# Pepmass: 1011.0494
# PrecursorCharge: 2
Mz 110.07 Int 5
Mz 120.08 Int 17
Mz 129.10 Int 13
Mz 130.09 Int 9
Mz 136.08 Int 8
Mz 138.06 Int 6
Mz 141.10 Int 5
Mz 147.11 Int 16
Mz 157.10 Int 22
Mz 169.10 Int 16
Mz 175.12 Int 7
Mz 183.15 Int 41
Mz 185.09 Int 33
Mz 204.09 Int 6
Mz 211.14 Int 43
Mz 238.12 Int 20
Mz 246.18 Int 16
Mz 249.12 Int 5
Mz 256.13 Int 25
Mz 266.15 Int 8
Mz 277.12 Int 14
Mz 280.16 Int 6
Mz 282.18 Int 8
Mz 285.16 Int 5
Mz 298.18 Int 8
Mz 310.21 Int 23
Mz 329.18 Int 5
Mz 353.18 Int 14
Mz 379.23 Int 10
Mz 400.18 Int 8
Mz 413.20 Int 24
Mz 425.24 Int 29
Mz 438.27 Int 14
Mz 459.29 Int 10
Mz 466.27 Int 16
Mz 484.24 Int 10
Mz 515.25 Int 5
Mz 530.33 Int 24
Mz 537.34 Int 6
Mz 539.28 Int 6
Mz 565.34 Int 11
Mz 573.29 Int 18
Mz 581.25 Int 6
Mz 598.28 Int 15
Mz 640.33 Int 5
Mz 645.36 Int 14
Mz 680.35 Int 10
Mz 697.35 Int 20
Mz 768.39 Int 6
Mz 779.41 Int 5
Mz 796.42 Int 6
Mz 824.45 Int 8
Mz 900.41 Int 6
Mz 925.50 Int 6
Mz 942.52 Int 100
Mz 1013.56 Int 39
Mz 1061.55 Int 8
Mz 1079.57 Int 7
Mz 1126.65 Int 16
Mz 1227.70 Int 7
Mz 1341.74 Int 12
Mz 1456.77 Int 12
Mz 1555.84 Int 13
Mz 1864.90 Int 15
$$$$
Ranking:
1) SPAPIVDNTLAPSIDANVVK (confident)
Modifications: none
Theoretical neutral mass: 2020.0841 Da
Precursor error: +0.1 ppm
Explained intensity: 80%
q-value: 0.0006
Residues the ladder does not order: S1-P2, P12-I14, N17-V18
Peak assignments: y1-H2O (129.10), y1-NH3 (130.09), internal PA-CO (141.10), y1 (147.11), a2 (157.10), internal PA (169.10), internal PI-CO (183.15), b2 (185.09), internal PI (211.14), b3-H2O (238.12), y2 (246.18), b3 (256.13), internal PAP (266.15), internal PSI-H2O (280.16), internal API (282.18), internal PSI (298.18), internal PIV (310.21), internal NTL (329.18), b4 (353.18), internal PAPI (379.23), internal DANV (400.18), internal PSID (413.20), internal PIVD (425.24), a5 (438.27), y4 (459.29), b5 (466.27), internal PSIDA (484.24), y5 (530.33), a6 (537.34), internal PIVDN (539.28), b6 (565.34), internal PSIDAN (598.28), internal PIVDNT (640.33), y6 (645.36), y9-NH3 (925.50), y9 (942.52), y10 (1013.56), b11 (1079.57), y11 (1126.65), y12 (1227.70), y13 (1341.74), y14 (1456.77), y15 (1555.84)

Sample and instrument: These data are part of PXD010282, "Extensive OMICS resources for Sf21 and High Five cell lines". The study covers Spodoptera frugiperda and Trichoplusia ni. Experimental condition: strain: Sf21; material: cells; extract: tryptic peptides, high pH reversed-phase prefractionated; method: MaxQuant Andromeda peak list, HCD FTMS. Digestion protease: trypsin. Note that fragments of known charge are reported as if singly charged.